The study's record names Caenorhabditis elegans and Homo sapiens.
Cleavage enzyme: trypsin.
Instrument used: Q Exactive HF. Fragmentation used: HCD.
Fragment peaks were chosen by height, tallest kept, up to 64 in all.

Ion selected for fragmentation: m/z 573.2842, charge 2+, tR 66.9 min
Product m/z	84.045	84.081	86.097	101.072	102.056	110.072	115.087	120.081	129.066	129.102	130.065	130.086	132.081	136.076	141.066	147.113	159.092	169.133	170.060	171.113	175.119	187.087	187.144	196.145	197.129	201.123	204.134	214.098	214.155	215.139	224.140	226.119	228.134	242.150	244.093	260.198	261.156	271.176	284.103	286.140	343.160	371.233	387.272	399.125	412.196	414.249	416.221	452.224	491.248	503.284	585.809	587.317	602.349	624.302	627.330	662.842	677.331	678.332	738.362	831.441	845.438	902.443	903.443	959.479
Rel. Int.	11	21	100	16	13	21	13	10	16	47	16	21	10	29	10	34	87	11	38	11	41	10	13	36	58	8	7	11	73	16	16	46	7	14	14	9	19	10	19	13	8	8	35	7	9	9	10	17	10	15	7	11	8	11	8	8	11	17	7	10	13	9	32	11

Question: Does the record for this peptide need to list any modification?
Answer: No, there is none to report.

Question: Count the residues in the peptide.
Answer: Length: 9 residues.

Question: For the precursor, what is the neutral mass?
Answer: M = (m/z − 1.00728) × 2 = 1144.554 Da.

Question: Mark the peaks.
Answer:
m/z 147.113: y1 +K
m/z 260.198: y2 +L
m/z 503.284: y4 +DQ
m/z 602.349: y5 +V
m/z 845.438: y7 +DQ
m/z 959.479: y8 +N
m/z 129.102: y1-H2O
m/z 130.086: y1-NH3
m/z 371.233: y3-NH3
m/z 284.103: b2-NH3
m/z 343.160: int. DQV
m/z 84.045: Q-NH3 immonium
m/z 84.081: K-NH3 immonium
m/z 86.097: L/I immonium
m/z 101.072: Q immonium
m/z 159.092: W immonium

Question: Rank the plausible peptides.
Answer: WNDQVDQLK
Certainty: 99%